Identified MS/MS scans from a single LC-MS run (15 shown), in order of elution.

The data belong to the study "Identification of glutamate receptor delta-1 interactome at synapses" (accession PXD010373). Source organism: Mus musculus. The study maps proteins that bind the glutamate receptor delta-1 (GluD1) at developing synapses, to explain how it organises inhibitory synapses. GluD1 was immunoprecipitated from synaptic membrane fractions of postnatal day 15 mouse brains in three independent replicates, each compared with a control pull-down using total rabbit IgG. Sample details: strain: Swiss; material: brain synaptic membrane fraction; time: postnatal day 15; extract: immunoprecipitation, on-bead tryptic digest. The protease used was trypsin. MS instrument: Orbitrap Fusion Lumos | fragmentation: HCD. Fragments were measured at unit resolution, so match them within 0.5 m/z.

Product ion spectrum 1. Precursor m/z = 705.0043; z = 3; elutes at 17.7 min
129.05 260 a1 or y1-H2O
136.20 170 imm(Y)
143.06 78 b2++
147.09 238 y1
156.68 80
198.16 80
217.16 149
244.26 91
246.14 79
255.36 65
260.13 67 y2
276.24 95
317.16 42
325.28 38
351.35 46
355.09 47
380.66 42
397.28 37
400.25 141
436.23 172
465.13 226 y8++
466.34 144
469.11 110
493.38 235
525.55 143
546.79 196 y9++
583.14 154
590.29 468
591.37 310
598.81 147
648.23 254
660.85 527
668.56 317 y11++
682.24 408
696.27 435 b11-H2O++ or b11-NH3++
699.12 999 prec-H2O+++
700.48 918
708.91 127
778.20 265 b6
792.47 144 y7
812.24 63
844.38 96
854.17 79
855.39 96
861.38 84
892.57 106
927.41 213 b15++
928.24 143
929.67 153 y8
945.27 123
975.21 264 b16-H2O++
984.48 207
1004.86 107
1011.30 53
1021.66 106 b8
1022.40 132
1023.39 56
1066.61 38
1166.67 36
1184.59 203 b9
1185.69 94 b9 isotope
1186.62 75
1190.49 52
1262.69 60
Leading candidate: RQQYSDQDYHSSTEKLK 90%
Elemental formula: C89H137N27O33 | Precursor mass error: +1.8 ppm | Matched intensity: 40% | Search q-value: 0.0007

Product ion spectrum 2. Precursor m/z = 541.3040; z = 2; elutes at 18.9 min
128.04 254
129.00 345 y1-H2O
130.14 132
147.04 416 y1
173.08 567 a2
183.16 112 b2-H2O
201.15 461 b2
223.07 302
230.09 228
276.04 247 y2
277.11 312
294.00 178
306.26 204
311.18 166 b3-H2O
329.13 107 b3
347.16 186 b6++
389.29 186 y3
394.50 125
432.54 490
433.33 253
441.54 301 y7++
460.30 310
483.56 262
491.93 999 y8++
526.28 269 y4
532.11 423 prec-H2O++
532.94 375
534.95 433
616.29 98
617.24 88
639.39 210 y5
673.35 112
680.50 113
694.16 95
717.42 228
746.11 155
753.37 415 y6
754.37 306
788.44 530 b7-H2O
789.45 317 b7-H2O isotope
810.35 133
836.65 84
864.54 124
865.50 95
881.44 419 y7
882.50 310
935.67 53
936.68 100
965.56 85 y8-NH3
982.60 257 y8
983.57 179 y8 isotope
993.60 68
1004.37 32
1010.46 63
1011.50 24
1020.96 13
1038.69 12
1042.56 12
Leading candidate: VTQNIHIEK 99%
Elemental formula: C47H80N14O15 | Precursor mass error: +0.6 ppm | Matched intensity: 54% | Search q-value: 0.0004

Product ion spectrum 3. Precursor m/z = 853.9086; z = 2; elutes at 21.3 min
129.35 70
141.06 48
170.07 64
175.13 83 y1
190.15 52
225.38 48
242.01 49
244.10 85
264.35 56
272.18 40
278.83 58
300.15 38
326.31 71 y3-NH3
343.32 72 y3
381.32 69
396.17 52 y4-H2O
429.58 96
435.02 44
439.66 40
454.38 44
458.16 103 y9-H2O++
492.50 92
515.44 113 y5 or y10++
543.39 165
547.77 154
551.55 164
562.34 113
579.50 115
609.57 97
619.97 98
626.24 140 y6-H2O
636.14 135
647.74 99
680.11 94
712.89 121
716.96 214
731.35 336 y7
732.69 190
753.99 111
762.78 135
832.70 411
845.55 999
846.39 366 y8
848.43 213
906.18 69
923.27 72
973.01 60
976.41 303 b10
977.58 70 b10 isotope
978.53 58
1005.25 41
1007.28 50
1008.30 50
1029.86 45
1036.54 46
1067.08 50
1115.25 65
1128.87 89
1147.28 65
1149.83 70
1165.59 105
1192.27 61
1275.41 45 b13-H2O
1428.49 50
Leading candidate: RAGSFTGPSDSETAPAR 90%
Elemental formula: C70H111N23O27 | Precursor mass error: +0.4 ppm | Matched intensity: 24% | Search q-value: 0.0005

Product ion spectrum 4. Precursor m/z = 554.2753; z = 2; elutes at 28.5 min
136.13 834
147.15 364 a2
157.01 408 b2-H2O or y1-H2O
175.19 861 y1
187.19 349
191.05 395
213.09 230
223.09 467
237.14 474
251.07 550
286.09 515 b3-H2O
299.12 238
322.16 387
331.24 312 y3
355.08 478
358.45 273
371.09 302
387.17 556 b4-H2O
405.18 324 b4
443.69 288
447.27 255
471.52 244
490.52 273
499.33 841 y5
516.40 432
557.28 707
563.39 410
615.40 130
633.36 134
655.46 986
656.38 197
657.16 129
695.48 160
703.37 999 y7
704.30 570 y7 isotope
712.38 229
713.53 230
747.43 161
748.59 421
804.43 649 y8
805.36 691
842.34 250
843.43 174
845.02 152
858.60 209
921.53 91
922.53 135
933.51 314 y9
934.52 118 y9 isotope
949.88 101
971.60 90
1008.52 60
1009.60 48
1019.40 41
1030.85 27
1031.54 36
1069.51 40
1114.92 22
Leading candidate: SSETFGPAGVR 99%
Elemental formula: C47H74N14O17 | Precursor mass error: +0.4 ppm | Matched intensity: 35% | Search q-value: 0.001

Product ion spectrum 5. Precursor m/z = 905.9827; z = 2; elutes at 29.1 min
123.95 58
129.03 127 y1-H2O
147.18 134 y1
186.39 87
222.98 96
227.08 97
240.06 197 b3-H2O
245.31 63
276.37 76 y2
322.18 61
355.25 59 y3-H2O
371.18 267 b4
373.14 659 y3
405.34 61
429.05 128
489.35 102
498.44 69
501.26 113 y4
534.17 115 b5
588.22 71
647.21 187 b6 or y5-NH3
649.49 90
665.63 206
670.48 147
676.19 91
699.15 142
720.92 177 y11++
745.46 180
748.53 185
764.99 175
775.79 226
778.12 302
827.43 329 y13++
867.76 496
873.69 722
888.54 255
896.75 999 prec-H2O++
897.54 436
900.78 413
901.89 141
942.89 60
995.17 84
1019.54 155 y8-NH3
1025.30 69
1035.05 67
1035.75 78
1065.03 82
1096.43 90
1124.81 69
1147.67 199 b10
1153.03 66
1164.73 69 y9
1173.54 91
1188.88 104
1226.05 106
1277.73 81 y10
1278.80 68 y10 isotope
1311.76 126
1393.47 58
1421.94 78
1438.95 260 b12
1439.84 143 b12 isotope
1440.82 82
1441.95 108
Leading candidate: GTVLYLQKDEYKPEK 99%
Elemental formula: C83H131N19O26 | Precursor mass error: -0.2 ppm | Matched intensity: 40% | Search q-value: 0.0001

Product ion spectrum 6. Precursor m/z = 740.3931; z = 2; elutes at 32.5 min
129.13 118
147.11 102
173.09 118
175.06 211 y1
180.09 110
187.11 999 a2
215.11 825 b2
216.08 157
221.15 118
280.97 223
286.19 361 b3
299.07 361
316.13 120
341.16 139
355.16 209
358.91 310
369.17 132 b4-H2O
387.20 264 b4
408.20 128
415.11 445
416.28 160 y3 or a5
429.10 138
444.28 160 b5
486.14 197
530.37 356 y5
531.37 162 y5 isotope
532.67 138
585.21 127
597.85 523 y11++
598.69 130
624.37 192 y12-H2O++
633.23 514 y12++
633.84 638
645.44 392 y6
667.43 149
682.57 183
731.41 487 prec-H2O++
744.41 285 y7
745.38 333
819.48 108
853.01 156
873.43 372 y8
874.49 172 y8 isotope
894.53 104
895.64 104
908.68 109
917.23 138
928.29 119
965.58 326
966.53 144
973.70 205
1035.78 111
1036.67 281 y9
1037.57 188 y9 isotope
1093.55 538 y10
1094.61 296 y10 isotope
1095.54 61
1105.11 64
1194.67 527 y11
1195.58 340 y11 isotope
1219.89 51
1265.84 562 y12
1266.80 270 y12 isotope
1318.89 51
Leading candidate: TLATGYEVDGGKLR 99%
Elemental formula: C64H106N18O22 | Precursor mass error: -0.9 ppm | Matched intensity: 59% | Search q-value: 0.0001

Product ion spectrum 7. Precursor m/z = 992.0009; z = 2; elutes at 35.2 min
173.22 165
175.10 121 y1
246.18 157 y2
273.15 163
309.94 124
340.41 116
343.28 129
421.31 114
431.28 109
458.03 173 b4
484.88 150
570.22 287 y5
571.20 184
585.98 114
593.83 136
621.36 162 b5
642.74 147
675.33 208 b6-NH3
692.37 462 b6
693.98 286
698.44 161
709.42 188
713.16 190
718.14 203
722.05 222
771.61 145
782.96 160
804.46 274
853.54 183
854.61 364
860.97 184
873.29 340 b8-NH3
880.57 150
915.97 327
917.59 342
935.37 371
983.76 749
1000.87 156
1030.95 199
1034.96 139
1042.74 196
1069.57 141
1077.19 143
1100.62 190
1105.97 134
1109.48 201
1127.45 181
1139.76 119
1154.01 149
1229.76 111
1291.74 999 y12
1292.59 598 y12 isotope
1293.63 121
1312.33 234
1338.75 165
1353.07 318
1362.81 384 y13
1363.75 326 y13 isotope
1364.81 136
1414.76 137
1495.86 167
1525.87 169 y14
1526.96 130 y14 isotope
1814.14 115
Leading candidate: KNNTYAPTATSYTPNLAR 90%
Elemental formula: C86H135N25O29 | Precursor mass error: +0.8 ppm | Matched intensity: 32% | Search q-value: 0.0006

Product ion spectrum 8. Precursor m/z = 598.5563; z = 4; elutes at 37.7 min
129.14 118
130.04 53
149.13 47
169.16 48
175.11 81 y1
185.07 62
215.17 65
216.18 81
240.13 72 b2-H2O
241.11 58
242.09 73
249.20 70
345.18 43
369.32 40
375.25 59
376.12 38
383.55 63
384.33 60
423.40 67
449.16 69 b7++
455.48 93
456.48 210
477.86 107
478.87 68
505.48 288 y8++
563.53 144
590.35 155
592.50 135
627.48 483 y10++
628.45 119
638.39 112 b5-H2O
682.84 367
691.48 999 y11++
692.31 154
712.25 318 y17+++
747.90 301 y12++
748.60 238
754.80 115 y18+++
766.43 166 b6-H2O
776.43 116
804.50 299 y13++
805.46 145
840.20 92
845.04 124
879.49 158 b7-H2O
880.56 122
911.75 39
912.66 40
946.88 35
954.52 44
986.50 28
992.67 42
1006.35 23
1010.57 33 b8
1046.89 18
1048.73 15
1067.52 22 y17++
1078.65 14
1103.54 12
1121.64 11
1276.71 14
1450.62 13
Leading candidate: EQERLQLLQEDYNRTATQR 99%
Elemental formula: C99H163N33O36 | Precursor mass error: +0.9 ppm | Matched intensity: 48% | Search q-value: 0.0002

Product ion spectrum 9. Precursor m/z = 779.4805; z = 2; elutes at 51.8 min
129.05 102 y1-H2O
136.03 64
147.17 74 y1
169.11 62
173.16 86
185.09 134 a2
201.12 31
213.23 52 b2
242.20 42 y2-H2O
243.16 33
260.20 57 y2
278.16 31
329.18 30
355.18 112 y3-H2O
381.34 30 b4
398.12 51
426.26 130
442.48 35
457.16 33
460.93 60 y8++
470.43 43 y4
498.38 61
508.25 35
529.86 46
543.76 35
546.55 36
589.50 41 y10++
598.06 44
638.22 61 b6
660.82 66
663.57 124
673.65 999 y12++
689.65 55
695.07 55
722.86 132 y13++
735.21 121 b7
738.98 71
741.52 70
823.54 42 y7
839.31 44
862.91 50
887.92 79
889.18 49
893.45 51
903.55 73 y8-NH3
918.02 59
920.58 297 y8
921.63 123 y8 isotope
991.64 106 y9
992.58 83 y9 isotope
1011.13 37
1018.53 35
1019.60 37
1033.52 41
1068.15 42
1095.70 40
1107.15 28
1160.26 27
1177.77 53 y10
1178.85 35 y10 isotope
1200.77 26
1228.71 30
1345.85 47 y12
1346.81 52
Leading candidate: IVPAWAPPKQPILK 99%
Elemental formula: C77H124N18O16 | Precursor mass error: +1.4 ppm | Matched intensity: 59% | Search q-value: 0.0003

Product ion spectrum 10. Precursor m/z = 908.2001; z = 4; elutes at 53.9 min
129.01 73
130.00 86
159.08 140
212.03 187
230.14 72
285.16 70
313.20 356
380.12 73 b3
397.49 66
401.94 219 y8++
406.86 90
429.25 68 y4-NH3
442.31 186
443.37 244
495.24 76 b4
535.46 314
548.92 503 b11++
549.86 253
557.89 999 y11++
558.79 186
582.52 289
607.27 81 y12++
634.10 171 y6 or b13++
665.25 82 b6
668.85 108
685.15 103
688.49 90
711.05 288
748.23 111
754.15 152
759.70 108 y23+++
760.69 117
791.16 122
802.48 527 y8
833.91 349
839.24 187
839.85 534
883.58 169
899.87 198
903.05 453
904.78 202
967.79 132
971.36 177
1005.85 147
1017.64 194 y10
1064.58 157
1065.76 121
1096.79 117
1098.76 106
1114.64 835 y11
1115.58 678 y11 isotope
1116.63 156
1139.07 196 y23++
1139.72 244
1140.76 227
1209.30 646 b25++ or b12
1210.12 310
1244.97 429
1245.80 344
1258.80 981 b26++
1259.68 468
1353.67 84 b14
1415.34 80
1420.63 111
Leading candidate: EIHDVAGDGDSLGSPGPTRSPSLGNVPNTPASTISAR 90%
Elemental formula: C151H245N47O57 | Precursor mass error: -0.1 ppm | Matched intensity: 42% | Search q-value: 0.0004

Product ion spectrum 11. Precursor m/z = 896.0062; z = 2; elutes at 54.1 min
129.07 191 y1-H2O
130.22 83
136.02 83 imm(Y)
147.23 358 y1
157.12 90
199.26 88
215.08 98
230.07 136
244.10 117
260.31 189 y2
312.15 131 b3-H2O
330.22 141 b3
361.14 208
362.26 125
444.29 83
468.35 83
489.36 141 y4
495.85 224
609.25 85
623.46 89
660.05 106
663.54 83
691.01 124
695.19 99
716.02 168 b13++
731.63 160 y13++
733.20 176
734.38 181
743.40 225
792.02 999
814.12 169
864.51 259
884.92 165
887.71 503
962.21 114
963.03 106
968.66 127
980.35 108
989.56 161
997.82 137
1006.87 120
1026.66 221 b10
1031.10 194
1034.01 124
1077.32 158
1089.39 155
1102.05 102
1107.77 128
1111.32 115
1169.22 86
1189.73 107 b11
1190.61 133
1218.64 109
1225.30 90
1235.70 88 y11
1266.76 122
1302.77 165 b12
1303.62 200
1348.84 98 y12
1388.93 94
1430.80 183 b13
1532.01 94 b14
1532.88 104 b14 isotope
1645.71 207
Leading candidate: LSEIIAARGDYIQTLK 99%
Elemental formula: C80H135N21O25 | Precursor mass error: +2.3 ppm | Matched intensity: 26% | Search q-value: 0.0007

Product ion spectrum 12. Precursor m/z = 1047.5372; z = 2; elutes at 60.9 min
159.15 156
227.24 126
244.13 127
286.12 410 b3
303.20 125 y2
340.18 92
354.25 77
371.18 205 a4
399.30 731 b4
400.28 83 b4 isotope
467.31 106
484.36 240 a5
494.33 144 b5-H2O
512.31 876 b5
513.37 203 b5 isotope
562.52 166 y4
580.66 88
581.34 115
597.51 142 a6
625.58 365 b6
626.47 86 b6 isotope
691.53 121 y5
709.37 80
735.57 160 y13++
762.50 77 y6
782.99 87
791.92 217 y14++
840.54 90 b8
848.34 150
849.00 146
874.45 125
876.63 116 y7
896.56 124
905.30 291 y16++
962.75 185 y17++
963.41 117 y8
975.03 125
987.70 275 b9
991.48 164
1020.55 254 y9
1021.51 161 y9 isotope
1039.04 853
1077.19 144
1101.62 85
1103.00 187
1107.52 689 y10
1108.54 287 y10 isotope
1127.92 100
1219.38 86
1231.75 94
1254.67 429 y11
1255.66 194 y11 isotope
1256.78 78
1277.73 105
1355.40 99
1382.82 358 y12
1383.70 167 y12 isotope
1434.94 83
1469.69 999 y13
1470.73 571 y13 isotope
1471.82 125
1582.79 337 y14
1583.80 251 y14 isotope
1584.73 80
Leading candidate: LGDLLISQFSGSNAEQMRK 99%
Elemental formula: C89H148N26O30S | Precursor mass error: +1.1 ppm | Matched intensity: 72% | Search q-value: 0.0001

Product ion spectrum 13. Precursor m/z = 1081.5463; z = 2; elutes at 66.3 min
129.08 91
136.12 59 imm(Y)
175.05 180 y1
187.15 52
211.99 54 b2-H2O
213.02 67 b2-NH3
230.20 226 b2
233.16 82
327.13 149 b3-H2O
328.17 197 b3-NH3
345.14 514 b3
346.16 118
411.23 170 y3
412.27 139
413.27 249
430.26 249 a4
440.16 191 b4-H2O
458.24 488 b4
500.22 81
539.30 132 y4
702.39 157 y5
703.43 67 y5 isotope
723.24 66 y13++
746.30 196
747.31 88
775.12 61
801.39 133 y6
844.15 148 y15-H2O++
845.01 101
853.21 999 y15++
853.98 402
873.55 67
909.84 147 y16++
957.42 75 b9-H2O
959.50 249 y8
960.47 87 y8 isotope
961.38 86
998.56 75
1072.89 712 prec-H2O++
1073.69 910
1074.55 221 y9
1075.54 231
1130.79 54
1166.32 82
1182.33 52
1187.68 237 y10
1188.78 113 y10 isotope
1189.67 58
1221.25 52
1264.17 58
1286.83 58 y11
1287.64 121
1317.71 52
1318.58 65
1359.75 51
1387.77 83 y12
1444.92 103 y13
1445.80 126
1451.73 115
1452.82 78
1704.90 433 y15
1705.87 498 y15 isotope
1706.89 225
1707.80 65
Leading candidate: QTDIPYGTVLDSAVYQHVR 99%
Elemental formula: C96H148N26O31 | Precursor mass error: -1.1 ppm | Matched intensity: 63% | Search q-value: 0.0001

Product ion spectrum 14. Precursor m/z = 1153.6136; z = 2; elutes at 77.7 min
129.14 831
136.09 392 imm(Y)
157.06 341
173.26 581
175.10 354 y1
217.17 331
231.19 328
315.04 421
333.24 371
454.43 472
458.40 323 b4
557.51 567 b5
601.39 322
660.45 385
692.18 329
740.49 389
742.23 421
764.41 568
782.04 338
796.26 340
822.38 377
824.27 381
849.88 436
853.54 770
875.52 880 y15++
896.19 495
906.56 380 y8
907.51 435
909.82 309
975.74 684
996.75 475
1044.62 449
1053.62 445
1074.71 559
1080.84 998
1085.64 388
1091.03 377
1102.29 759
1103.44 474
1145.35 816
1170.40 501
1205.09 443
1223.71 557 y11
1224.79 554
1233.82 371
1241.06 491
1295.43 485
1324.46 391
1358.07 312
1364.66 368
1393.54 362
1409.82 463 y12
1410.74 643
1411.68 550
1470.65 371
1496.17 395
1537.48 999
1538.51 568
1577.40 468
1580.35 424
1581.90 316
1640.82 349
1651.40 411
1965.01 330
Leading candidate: ITKDVVLQWGEMPTSVAYIR 90%
Elemental formula: C105H168N26O30S | Precursor mass error: -0.6 ppm | Matched intensity: 13% | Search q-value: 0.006

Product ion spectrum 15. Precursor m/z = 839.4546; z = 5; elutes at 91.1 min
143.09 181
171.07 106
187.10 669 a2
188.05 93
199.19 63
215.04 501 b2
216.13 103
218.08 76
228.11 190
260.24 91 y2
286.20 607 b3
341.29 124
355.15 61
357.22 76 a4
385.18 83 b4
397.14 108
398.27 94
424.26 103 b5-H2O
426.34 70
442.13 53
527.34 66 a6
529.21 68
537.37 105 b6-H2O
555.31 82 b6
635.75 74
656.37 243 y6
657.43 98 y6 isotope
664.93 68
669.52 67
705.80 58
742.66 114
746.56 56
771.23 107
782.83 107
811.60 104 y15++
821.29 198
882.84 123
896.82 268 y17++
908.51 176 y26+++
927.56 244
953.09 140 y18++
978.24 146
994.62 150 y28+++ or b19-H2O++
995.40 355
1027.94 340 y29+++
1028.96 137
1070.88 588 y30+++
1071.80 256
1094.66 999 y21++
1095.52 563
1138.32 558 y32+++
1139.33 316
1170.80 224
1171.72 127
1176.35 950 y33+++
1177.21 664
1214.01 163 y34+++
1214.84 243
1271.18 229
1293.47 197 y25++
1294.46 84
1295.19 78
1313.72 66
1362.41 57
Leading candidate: TLAVGLINMAEVMQHPNEGALVLGLHSNVKDVSVPVAEIK 99%
Elemental formula: C185H310N50O56S2 | Precursor mass error: -0.5 ppm | Matched intensity: 54% | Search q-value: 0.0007